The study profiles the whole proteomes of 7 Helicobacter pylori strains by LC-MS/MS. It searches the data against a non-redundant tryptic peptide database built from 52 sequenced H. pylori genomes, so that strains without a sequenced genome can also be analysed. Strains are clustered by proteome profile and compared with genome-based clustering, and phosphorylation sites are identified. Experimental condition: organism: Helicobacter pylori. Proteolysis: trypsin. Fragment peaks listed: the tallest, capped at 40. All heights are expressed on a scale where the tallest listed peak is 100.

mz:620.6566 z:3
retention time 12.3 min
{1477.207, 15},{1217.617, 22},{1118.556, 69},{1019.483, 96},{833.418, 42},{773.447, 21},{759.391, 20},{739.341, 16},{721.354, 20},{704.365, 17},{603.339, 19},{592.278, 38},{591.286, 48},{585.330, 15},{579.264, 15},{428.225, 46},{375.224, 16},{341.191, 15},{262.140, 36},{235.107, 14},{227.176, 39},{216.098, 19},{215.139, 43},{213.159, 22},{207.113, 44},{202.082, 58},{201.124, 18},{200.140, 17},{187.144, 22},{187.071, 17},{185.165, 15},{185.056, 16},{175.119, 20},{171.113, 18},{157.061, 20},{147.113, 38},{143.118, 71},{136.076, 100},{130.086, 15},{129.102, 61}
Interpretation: SNNTLLVVGEEIYSH[+57.0215]K (very likely, 90%)
Mods: carbamidomethylation on H15
Calculated mass: 1858.9425 Da
Precursor error: +2.9 ppm
Bond coverage: 10 of 15
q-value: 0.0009
Neutral mass: 1858.948 Da
Stretches of unproven order: S1-N2, N3-L6, G9-E10
Assigned peaks:
{1477.207, 15} "?",{1217.617, 22} "y10",{1118.556, 69} "y9",{1019.483, 96} "y8",{833.418, 42} "y6",{773.447, 21} "?",{759.391, 20} "?",{739.341, 16} "?",{721.354, 20} "?",{704.365, 17} "y5",{603.339, 19} "?",{592.278, 38} "?",{591.286, 48} "y4",{585.330, 15} "?",{579.264, 15} "?",{428.225, 46} "y3",{375.224, 16} "?",{341.191, 15} "y2",{262.140, 36} "?",{235.107, 14} "?",{227.176, 39} "internal LL",{216.098, 19} "internal NT",{215.139, 43} "internal TL",{213.159, 22} "internal LV",{207.113, 44} "?",{202.082, 58} "b2",{201.124, 18} "?",{200.140, 17} "?",{187.144, 22} "internal TL-CO",{187.071, 17} "internal GE",{185.165, 15} "internal LV-CO",{185.056, 16} "b2-NH3",{175.119, 20} "?",{171.113, 18} "?",{157.061, 20} "?",{147.113, 38} "y1",{143.118, 71} "?",{136.076, 100} "immonium Y",{130.086, 15} "y1-NH3",{129.102, 61} "y1-H2O"